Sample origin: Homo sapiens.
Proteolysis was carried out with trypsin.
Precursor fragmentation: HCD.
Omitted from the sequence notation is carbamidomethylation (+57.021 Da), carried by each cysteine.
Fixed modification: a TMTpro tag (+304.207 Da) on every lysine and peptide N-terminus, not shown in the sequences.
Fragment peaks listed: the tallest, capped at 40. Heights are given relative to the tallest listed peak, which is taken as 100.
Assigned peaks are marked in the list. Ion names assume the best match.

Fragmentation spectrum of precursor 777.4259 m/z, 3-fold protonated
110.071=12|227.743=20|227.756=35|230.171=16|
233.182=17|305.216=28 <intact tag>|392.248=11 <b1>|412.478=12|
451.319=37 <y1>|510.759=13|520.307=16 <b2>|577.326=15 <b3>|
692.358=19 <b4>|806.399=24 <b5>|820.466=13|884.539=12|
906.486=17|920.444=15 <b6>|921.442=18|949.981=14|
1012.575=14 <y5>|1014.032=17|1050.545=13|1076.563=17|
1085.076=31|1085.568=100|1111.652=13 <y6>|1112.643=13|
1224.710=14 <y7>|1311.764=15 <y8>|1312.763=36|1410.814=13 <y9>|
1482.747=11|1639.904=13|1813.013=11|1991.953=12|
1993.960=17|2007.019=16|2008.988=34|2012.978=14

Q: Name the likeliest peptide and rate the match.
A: SQGDNNVSLVEEFRK (99%)